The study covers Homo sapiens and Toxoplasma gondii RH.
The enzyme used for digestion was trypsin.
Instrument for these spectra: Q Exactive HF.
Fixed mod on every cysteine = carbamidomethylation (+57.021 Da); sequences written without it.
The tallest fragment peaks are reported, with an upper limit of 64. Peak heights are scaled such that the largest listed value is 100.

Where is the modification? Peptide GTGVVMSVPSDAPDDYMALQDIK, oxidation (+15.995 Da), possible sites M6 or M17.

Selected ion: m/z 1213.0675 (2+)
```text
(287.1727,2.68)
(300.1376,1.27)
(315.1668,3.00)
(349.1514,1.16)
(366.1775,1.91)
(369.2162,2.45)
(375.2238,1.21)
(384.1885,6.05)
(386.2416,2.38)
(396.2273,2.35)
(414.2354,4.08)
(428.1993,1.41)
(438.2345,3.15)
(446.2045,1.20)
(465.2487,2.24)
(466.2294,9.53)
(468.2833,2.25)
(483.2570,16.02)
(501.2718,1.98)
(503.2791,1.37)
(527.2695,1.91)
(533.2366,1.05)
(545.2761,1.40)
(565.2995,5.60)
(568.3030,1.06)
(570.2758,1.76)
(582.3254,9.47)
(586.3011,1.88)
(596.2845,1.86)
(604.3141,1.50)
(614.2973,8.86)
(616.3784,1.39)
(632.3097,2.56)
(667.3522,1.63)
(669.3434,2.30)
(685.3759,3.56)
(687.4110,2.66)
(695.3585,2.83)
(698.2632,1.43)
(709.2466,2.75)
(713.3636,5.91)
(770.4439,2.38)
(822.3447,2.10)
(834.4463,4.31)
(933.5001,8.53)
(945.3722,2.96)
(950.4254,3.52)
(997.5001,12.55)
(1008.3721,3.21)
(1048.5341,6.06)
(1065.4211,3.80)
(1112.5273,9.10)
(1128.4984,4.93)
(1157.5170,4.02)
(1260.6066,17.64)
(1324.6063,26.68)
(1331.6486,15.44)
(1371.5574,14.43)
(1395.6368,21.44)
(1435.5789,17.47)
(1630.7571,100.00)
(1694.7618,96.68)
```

With the modification at M17, the peptide reads GTGVVMSVPSDAPDDYM[Oxidation]ALQDIK. A modification at M17 accounts for y11 at 1324.6063, y12 at 1395.6368 and y15 at 1694.7618, whereas one at M6 does not.

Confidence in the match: 99%
Identified fragments:
| m/z | ion |
|---|---|
| 287.17 | a4 |
| 315.17 | b4 |
| 375.22 | y3 |
| 386.24 | a5 |
| 396.23 | b5-H2O |
| 414.24 | b5 |
| 503.28 | y4 |
| 527.27 | b6-H2O |
| 545.28 | b6 |
| 604.31 | a7 |
| 614.30 | b7-H2O |
| 616.38 | y5 |
| 632.31 | b7 |
| 687.41 | y6 |
| 709.25 | internal PDDYM[Oxidation]A |
| 713.36 | b8-H2O |
| 770.44 | y7-CH4SO |
| 834.45 | y7 |
| 933.50 | y8-CH4SO |
| 997.50 | y8 |
| 1048.53 | y9-CH4SO |
| 1112.53 | y9 |
| 1260.61 | y11-CH4SO |
| 1324.61 | y11 |
| 1331.65 | y12-CH4SO |
| 1395.64 | y12 |
| 1630.76 | y15-CH4SO |
| 1694.76 | y15 |